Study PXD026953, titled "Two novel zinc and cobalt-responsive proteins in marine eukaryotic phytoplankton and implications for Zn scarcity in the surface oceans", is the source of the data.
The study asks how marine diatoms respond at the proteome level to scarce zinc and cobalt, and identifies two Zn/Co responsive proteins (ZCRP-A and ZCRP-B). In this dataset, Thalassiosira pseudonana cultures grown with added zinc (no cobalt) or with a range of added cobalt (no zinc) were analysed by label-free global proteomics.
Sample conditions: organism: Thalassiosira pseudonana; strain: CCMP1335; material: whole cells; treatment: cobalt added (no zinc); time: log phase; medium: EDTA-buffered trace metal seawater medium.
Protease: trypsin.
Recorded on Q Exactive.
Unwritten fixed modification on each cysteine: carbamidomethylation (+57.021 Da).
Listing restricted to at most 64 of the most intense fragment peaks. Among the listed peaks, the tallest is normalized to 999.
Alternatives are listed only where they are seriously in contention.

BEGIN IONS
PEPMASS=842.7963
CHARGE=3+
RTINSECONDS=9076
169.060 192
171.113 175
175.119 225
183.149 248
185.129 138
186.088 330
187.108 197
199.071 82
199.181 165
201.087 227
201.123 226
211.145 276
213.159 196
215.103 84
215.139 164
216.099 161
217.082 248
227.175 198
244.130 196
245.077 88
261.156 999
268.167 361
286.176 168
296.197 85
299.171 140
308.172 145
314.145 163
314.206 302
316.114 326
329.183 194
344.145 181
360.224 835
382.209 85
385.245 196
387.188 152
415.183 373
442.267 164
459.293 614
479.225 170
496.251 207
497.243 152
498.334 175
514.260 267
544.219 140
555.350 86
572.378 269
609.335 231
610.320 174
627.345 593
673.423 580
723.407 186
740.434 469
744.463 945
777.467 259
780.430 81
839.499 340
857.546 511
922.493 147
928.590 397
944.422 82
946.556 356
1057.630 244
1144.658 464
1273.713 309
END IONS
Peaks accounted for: 261.156 -> y2 +NK, 360.224 -> y3 +V, 459.293 -> y4 +V, 572.378 -> y5 +L, 673.423 -> y6 +T, 744.463 -> y7 +A, 857.546 -> y8 +L, 928.590 -> y9 +A, 1057.630 -> y10 +E, 1144.658 -> y11 +S, 1273.713 -> y12 +E, 186.088 -> b2 +GQ, 314.145 -> b3 +Q, 514.260 -> b5 +SL, 627.345 -> b6 +L, 740.434 -> b7 +I, 839.499 -> b8 +V, 244.130 -> y2-NH3, 442.267 -> y4-NH3, 555.350 -> y5-NH3, 169.060 -> b2-NH3, 496.251 -> b5-H2O, 497.243 -> b5-NH3, 609.335 -> b6-H2O, 610.320 -> b6-NH3, 723.407 -> b7-NH3, 171.113 -> internal VA, 185.129 -> internal AL, 187.108 -> internal DV-CO, 199.071 -> internal ES-H2O, 199.181 -> internal LL-CO, 201.087 -> internal AE, 201.123 -> internal SL, 213.159 -> internal IV, 215.103 -> internal DV, 215.139 -> internal TL, 216.099 -> internal QS, 217.082 -> internal ES, 227.175 -> internal LL, 245.077 -> internal ED, 268.167 -> internal LAT-H2O, 286.176 -> internal LAT, 296.197 -> internal SLL-H2O, 314.206 -> internal SLL, 316.114 -> internal AED, 329.183 -> internal QSL, 344.145 -> internal EDV, 385.245 -> internal ATLV, 415.183 -> internal VAED
Peptide candidates:
* GQQSLLIVAEDVESEALATLVVNK	0.99
Precursor mass error: +3.3 ppm
Cleavages seen: 17 of 23
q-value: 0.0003
Neutral mass: 2525.367 Da